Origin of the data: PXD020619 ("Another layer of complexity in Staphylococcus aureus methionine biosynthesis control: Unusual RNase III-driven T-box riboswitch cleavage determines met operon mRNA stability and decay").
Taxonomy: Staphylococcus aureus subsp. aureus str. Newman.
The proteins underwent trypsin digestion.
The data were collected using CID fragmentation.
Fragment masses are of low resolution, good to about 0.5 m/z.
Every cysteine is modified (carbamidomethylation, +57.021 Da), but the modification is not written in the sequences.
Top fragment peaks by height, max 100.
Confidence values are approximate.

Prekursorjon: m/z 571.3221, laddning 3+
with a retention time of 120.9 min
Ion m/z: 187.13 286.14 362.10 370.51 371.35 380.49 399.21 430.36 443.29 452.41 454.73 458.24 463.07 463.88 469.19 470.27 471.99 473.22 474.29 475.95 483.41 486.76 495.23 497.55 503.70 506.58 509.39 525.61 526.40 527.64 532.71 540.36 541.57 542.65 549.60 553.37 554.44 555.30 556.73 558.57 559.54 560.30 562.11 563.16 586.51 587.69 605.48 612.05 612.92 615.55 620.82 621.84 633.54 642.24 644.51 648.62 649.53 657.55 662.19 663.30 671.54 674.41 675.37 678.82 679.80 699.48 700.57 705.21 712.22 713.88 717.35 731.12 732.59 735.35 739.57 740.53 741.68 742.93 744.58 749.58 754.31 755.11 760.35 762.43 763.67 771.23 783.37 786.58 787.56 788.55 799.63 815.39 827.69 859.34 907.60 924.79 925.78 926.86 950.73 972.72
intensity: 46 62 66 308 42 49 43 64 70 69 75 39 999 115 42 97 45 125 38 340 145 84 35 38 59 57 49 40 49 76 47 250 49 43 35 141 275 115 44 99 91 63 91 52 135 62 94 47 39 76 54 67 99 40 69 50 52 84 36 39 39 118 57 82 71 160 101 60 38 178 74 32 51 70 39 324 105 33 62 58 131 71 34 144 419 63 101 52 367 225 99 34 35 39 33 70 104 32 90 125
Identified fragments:
370.51: y4
483.41: y5
554.44: y6
740.53: y7
950.73: y9
475.95: y9++
540.36: y10++
657.55: y12++
713.88: y13++
763.67: y14++
187.13: b2
470.27: b5
633.54: b6
762.43: b7
972.72: b9
486.76: b9++
452.41: b5-H2O
605.48: a6
371.35: y4 isotope
555.30: y6 isotope
741.68: y7 isotope
Interpretation: SVVIAYEPIWAIGTGK[Label:13C(6)15N(2)] - 99%
Modifications: a heavy SILAC label on K16
Calculated mass: 1710.9436 Da
Explained intensity: 35%
Bond coverage: 10 of 15
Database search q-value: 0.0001
Protein's organism: Staphylococcus aureus
Order taken from the database: S1-V2, P8-I9, G13-K16